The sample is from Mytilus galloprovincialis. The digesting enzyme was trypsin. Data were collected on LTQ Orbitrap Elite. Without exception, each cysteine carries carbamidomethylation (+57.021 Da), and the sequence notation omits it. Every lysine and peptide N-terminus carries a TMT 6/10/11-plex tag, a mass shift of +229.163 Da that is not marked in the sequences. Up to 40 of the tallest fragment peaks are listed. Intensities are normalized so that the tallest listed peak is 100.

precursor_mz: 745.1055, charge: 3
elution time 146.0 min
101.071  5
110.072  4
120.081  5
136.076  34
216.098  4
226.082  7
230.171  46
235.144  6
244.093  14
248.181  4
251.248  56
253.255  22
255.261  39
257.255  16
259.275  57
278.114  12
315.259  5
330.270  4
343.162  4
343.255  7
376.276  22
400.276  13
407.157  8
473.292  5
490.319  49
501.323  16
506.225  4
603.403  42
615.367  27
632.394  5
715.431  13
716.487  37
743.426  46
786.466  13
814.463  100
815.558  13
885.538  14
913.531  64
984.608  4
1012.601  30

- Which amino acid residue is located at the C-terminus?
  Lysine, written K.

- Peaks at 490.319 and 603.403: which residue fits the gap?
  That is a gap of 113.084, so it matches leucine or isoleucine (L/I) (residue mass 113.084).

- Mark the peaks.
  376.28: y1+, 490.32: y2+, 603.40: y3+, 716.49: y4+, 815.56: y5+, 343.26: b1+, 400.28: b2+, 501.32: b3+, 615.37: b4+, 743.43: b5+, 814.46: b6+, 913.53: b7+, 1012.60: b8+, 473.29: y2-NH3+, 315.26: a1+, 715.43: a5+, 786.47: a6+, 885.54: a7+, 984.61: a8+, 216.10: int(TN), 226.08: int(NE-H2O), 244.09: int(NE), 278.11: int(YN), 343.16: int(NEV), 407.16: int(YNE), 506.23: int(VYNE), 101.07: imm Q, 136.08: imm Y, 230.17: tag ion

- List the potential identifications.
    LGTNQAVVYNEVLLNK (prob. 99%)